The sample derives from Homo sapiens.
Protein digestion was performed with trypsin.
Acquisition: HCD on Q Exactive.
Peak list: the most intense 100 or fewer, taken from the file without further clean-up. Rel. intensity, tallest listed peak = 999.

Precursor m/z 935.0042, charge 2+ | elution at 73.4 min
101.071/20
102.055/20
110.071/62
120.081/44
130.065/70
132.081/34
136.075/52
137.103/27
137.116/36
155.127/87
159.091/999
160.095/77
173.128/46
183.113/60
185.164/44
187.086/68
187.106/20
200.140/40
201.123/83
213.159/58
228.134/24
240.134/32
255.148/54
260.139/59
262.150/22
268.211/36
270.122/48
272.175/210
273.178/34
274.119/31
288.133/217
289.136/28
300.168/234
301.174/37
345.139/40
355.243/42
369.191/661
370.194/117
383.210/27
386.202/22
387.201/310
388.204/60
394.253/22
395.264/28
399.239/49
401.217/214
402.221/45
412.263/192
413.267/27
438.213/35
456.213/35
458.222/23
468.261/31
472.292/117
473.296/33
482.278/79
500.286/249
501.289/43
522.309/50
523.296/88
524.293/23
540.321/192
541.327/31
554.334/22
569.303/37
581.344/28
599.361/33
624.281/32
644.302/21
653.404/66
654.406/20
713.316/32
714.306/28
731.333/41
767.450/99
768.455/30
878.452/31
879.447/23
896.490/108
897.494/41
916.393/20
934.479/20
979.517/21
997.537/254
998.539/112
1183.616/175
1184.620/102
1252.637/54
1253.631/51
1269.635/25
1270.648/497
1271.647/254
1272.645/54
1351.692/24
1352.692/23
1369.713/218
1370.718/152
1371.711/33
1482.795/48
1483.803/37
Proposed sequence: VTWLVSWTENIQGSIK(+8.01), probability 99%
Modifications: a heavy SILAC label on K16; Elemental formula: C80[13C]6H133N19[15N]2O25; Monoisotopic mass: 1867.9923 Da; Precursor error: +0.8 ppm; Intensity explained: 88%; Backbone bonds with an ion: 14 of 15; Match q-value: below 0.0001; Protein match: DNA topoisomerase 1 (TOP1, P11387); Residues: 410-425; Taxon: Homo sapiens
Fragment ions: 155.127 -> y1 +K(+8.01), 268.211 -> y2 +I, 355.243 -> y3 +S, 412.263 -> y4 +G, 540.321 -> y5 +Q, 653.404 -> y6 +I, 767.450 -> y7 +N, 896.490 -> y8 +E, 997.537 -> y9 +T, 1183.616 -> y10 +W, 1270.648 -> y11 +S, 1369.713 -> y12 +V, 1482.795 -> y13 +L, 201.123 -> b2 +VT, 387.201 -> b3 +W, 500.286 -> b4 +L, 137.116 -> y1-H2O, 394.253 -> y4-H2O, 522.309 -> y5-H2O, 523.296 -> y5-NH3, 1252.637 -> y11-H2O, 183.113 -> b2-H2O, 369.191 -> b3-H2O, 482.278 -> b4-H2O, 581.344 -> b5-H2O, 173.128 -> a2, 472.292 -> a4, 185.164 -> internal LV-CO, 187.106 -> internal VS, 200.140 -> internal NI-CO, 213.159 -> internal LV, 228.134 -> internal NI, 260.139 -> internal TW-CO, 270.122 -> internal TW-H2O, 272.175 -> internal WL-CO, 274.119 -> internal SW, 288.133 -> internal TW, 300.168 -> internal WL, 345.139 -> internal TEN, 386.202 -> internal IQGS, 399.239 -> internal WLV, 401.217 -> internal TWL, 458.222 -> internal TENI, 101.071 -> imm(Q), 102.055 -> imm(E), 159.091 -> imm(W), 160.095 -> imm(W) iso1, 273.178 -> internal WL-CO iso1, 289.136 -> internal TW iso1, 301.174 -> internal WL iso1, 370.194 -> b3-H2O iso1, 388.204 -> b3 iso1, 402.221 -> internal TWL iso1, 413.267 -> y4 iso1, 473.296 -> a4 iso1, 501.289 -> b4 iso1, 541.327 -> y5 iso1, 654.406 -> y6 iso1, 768.455 -> y7 iso1, 897.494 -> y8 iso1, 998.539 -> y9 iso1, 1184.620 -> y10 iso1, 1253.631 -> y11-H2O iso1, 1271.647 -> y11 iso1, 1272.645 -> y11 iso2, 1370.718 -> y12 iso1, 1371.711 -> y12 iso2, 1483.803 -> y13 iso1